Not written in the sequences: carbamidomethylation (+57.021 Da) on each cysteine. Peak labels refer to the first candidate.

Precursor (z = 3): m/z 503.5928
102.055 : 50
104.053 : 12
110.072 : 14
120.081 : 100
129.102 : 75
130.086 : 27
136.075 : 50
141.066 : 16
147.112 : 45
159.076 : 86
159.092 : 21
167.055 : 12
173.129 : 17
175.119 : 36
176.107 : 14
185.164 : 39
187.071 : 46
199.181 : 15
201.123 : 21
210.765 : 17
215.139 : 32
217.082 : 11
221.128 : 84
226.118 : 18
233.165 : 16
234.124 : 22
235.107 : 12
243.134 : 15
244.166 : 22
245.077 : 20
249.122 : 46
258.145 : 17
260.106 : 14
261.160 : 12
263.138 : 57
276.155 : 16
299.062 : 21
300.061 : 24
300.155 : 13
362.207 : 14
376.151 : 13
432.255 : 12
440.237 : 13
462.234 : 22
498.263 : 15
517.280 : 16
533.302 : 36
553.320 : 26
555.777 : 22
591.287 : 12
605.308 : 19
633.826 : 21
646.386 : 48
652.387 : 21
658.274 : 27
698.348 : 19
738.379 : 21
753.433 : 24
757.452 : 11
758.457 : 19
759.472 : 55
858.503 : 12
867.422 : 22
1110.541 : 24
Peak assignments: 159.076 a2; 129.102 y1-H2O; 136.075 Imm-Y; 102.055 Imm-E; 187.071 b2; 147.112 y1; 130.086 y1-NH3; 1110.541 y8; 867.422 y6; 555.777 y8^2; 462.234 y3; 738.379 y5; 159.092 Imm-W; 605.308 y9^2; 258.145 y2-H2O; 276.155 y2; 498.263 y7^2; 300.155 b3
Likeliest peptide: DALVDKEYLWEK
Assignment confidence: almost certain, 99%
PTMs: none | Monoisotopic mass: 1507.7559 Da | Matched intensity: 34% | Cleavages seen: 9 of 11 | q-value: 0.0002 | From protein: Metalloendopeptidase (LOC116305783, A0A6P8J1E2) | Protein positions: 193-204 | Order not shown by the fragments: D1-A2, Y8-L9
Likely interfering peptide: TFLLTVSAR, 2+, precursor 504.30. Ions: 175.119 y1; 249.122 b2; 362.207 b3; 432.255 y4; 533.302 y5; 646.386 y6; 759.472 y7

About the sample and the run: The sample comes from Actinia fragacea. Sample details: extract: SDT buffer protein extract, trypsin digest. The protease here was trypsin. Which instrument? Q Exactive HF.